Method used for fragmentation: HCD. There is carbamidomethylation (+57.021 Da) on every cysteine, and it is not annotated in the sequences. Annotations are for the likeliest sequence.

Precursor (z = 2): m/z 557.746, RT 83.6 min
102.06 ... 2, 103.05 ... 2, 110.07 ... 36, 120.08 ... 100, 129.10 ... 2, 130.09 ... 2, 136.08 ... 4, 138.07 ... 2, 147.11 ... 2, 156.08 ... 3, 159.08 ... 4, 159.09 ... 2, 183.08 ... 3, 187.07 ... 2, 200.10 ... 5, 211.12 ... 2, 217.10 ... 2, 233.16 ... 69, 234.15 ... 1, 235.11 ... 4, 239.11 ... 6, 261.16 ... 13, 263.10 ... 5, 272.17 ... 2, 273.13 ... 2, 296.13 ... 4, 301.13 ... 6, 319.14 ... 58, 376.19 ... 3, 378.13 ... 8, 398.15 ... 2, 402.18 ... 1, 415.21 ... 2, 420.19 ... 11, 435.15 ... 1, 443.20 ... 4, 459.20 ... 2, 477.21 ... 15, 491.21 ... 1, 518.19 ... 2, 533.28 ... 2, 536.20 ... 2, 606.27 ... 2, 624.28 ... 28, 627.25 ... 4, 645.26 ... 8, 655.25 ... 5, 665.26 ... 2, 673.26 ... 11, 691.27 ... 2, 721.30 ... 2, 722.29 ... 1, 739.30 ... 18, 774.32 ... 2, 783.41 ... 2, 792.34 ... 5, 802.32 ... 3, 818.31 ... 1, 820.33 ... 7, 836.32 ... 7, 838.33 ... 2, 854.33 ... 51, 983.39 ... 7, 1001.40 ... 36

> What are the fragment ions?
319.14: y2 +HY, 420.19: y3 +T, 477.21: y4 +G, 624.28: y5 +F, 739.30: y6 +D, 854.33: y7 +D, 1001.40: y8 +F, 261.16: b2 +IF, 376.19: b3 +D, 491.21: b4 +D, 301.13: y2-H2O, 402.18: y3-H2O, 459.20: y4-H2O, 606.27: y5-H2O, 721.30: y6-H2O, 836.32: y7-H2O, 983.39: y8-H2O, 233.16: a2, 159.08: internal-GT, 211.12: internal-TH-CO, 235.11: internal-FD-CO, 239.11: internal-TH, 263.10: internal-FD, 296.13: internal-GTH, 378.13: internal-FDD, 435.15: internal-DDFG, 443.20: internal-FGTH, 110.07: imm H, 120.08: imm F, 136.08: imm Y

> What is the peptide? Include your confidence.
IFDDFGTHY, near certain, 99%

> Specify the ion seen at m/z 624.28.
Ion y5 is the peak at m/z 624.28: the last 5 residues (FGTHY), charge 1+.